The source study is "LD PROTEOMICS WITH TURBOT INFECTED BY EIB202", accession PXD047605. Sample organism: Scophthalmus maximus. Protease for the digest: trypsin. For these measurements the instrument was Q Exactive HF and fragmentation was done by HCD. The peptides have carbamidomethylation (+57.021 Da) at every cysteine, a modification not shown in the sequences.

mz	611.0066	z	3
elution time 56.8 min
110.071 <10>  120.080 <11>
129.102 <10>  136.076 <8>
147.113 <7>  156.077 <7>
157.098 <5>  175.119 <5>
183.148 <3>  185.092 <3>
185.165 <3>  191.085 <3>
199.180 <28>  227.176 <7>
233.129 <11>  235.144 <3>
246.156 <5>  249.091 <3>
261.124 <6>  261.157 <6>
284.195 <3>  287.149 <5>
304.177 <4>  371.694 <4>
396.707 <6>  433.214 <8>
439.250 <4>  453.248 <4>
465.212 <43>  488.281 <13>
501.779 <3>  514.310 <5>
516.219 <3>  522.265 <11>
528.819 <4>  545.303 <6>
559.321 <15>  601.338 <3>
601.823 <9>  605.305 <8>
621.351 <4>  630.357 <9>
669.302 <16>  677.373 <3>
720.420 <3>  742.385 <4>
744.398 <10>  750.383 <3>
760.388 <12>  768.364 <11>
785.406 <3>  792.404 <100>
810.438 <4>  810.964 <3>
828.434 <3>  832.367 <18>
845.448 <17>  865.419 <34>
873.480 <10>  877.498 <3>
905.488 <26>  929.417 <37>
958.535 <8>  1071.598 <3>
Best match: LIGVETM(+15.99)ILTNAAGGLNK
Posterior probability: 99%
Error: +3.2 ppm
Bond coverage: 11 of 17
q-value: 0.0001
Precursor neutral mass: 1829.998 Da
Order not fixed by the main ion series: V4-M7, G14-L16
Peak assignments:
110.071 <10> [?]  120.080 <11> [?]
129.102 <10> [y1-H2O]  136.076 <8> [?]
147.113 <7> [y1]  156.077 <7> [?]
157.098 <5> [?]  175.119 <5> [?]
183.148 <3> [?]  185.092 <3> [?]
185.165 <3> [?]  191.085 <3> [?]
199.180 <28> [a2]  227.176 <7> [b2]
233.129 <11> [?]  235.144 <3> [?]
246.156 <5> [?]  249.091 <3> [?]
261.124 <6> [?]  261.157 <6> [y2]
284.195 <3> [b3]  287.149 <5> [?]
304.177 <4> [?]  371.694 <4> [?]
396.707 <6> [?]  433.214 <8> [?]
439.250 <4> [?]  453.248 <4> [?]
465.212 <43> [?]  488.281 <13> [y5]
501.779 <3> [?]  514.310 <5> [?]
516.219 <3> [?]  522.265 <11> [?]
528.819 <4> [?]  545.303 <6> [?]
559.321 <15> [y6]  601.338 <3> [?]
601.823 <9> [?]  605.305 <8> [?]
621.351 <4> [?]  630.357 <9> [y7]
669.302 <16> [?]  677.373 <3> [?]
720.420 <3> [?]  742.385 <4> [b7-H2O]
744.398 <10> [y8]  750.383 <3> [?]
760.388 <12> [b7]  768.364 <11> [?]
785.406 <3> [?]  792.404 <100> [?]
810.438 <4> [?]  810.964 <3> [?]
828.434 <3> [y9-NH3]  832.367 <18> [?]
845.448 <17> [y9]  865.419 <34> [?]
873.480 <10> [b8]  877.498 <3> [?]
905.488 <26> [?]  929.417 <37> [?]
958.535 <8> [y10]  1071.598 <3> [y11]
Looks chimeric with: FRPLYDIPYM(+15.99)FEAR (3+), giving 175.12 is y1 | 246.16 is y2 | 304.18 is b2 | 514.31 is b4 | 522.27 is y4 | 669.30 is y5 | 677.37 is b5 | 792.40 is b6 | 832.37 is y6 | 905.49 is b7 | 929.42 is y7